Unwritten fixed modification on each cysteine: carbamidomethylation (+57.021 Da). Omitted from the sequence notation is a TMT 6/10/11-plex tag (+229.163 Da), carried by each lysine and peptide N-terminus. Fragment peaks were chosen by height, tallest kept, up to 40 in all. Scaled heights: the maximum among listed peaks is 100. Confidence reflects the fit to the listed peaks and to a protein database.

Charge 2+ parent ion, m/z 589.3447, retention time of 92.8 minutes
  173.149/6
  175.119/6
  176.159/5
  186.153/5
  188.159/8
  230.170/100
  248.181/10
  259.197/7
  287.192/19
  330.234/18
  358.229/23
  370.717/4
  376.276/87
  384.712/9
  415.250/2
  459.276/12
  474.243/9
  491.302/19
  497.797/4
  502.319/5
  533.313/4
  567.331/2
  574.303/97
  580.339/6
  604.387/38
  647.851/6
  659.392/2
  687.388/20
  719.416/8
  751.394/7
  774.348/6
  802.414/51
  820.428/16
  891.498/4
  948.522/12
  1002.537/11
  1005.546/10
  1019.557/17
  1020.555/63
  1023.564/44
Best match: GATDIDK - firm, 99%
PTMs: only the fixed ones
Monoisotopic mass: 1176.6756 Da
Mass error: -0.6 ppm
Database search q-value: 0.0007
Protein: Integrin alpha-V (ITGAV, P06756)
Organism: Homo sapiens
Interpreted peaks:
  173.149/6 <?>
  175.119/6 <?>
  176.159/5 <?>
  186.153/5 <?>
  188.159/8 <?>
  230.170/100 <intact tag>
  248.181/10 <?>
  259.197/7 <a1>
  287.192/19 <b1>
  330.234/18 <a2>
  358.229/23 <b2>
  370.717/4 <?>
  376.276/87 <y1>
  384.712/9 <?>
  415.250/2 <?>
  459.276/12 <b3>
  474.243/9 <?>
  491.302/19 <y2>
  497.797/4 <?>
  502.319/5 <?>
  533.313/4 <?>
  567.331/2 <?>
  574.303/97 <b4>
  580.339/6 <p-18^2>
  604.387/38 <y3>
  647.851/6 <?>
  659.392/2 <a5>
  687.388/20 <b5>
  719.416/8 <y4>
  751.394/7 <?>
  774.348/6 <?>
  802.414/51 <b6>
  820.428/16 <?>
  891.498/4 <y6>
  948.522/12 <?>
  1002.537/11 <?>
  1005.546/10 <?>
  1019.557/17 <?>
  1020.555/63 <?>
  1023.564/44 <?>

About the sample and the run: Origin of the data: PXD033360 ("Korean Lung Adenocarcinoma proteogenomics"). Source species: Homo sapiens. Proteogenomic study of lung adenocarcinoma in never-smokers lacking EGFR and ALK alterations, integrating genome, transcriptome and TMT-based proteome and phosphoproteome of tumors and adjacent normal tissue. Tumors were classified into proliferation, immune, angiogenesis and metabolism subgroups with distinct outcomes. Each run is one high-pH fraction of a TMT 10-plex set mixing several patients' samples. Sample details: material: lung tissue; clinical group: never-smoker lung adenocarcinoma without EGFR or ALK alteration; extract: tryptic peptides, high-pH reversed-phase fraction, global proteome; fraction: 4. Digestion of the proteins employed trypsin. Instrument: Q Exactive; fragmentation: HCD.